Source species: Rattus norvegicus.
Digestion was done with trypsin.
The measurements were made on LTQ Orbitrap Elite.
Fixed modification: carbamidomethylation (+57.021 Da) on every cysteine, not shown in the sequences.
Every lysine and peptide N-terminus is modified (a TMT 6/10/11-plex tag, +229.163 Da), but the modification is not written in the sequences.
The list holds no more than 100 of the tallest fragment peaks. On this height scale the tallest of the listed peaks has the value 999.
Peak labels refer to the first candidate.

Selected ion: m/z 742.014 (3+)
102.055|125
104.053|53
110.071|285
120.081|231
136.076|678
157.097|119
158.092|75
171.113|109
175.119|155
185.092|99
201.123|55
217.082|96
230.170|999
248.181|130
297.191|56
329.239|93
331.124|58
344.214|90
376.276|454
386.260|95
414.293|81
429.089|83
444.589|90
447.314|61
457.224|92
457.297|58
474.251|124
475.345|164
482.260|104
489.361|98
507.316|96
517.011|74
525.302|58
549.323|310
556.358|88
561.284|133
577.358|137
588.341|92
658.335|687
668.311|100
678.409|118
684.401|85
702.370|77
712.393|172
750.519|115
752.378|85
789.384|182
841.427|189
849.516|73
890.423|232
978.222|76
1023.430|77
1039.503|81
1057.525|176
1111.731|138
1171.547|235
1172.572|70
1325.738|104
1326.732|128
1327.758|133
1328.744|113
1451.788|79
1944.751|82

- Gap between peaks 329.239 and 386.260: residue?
  Gap of 57.021 observed, consistent with residue mass 57.021 for glycine (G).

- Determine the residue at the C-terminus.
  It is arginine (R).

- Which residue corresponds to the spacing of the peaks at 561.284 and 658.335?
  The gap is 97.051, which matches proline (P), residue mass 97.053.

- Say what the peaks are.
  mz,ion
175.119,y(1)
474.251,y(4)
561.284,y(5)
658.335,y(6)
789.384,y(7)
890.423,y(8)
329.239,b(1)
386.260,b(2)
549.323,b(3)
712.393,b(4)
841.427,b(5)
1057.525,b(7)
1171.547,b(8)
158.092,y(1)-NH3
457.224,y(4)-NH3
1039.503,b(7)-H2O
331.124,int. TDN
102.055,E immonium
104.053,M immonium
136.076,Y immonium
230.170,tag ion

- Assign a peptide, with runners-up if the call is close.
  VGYYETDNYTMPSPAMR
Assignment confidence: 99%